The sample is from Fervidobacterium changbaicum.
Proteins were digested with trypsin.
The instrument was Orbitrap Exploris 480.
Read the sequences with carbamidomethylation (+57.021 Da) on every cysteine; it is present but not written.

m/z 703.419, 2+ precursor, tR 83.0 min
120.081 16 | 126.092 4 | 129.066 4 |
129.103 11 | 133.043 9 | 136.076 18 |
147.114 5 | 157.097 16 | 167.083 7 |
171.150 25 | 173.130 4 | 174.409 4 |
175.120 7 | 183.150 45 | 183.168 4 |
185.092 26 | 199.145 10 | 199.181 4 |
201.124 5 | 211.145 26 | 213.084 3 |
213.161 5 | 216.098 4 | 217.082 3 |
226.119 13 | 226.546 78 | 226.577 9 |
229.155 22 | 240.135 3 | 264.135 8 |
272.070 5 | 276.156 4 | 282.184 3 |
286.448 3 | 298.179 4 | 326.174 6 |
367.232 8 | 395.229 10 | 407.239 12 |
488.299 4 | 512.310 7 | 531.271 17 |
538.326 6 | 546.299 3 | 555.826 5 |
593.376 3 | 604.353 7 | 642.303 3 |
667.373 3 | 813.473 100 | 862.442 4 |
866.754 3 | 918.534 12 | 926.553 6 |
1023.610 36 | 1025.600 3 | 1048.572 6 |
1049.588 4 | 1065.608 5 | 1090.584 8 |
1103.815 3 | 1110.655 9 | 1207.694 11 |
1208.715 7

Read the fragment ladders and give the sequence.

The precursor at m/z 703.419, charge 2+, has a neutral mass of 1404.823 Da.

y series, C-terminal end first, starting from the mass of water plus a proton (19.018):
y1 147.114: +128.096 = K
y2 276.156: +129.042 = E
y ion 813.473: +537.317 = a stretch of undetermined residues
y ion 926.553: +113.080 = L/I
y ion 1023.610: +97.057 = P
y ion 1110.655: +87.045 = S
y ion 1207.694: +97.039 = P
Last y -> MH+ (whole peptide): 198.14 = perhaps V + V

b-ion ladder, read starting at the N-terminus, from a single proton (1.007):
b2 199.145: +198.138 = perhaps V + V
b ion 593.376: +394.231 = a stretch of undetermined residues
b ion 918.534: +325.158 = a stretch of undetermined residues

Between the cleavages of b 918.534 and y 276.156, by the precursor mass: 212.15 = a gap, perhaps L/I + V

From these steps alone: {198.138}PSPL{325.158}{212.15}EK. Mass does not tell L from I, so L stands for either.

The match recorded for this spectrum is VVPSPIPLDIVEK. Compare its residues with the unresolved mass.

198.138 Da is VV, whose residues add up to 198.137.
325.158 Da is PLD, whose residues add up to 325.164.
212.15 Da is IV, whose residues add up to 212.152.
Peptide mass: 1404.823 Da (calculated).

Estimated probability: 0.99
Peaks accounted for: 129.103 y1-18, 147.114 y1, 171.150 a2, 199.145 b2, 276.156 y2, 298.179 int(SPI), 326.174 int(PLD), 395.229 int(PSPI), 407.239 y7^2+, 512.310 y9^2+, 538.326 int(PLDIV), 555.826 y10^2+, 593.376 b6, 604.353 y11^2+, 667.373 int(PLDIVE), 813.473 y7, 918.534 b9, 926.553 y8, 1023.610 y9, 1110.655 y10, 1207.694 y11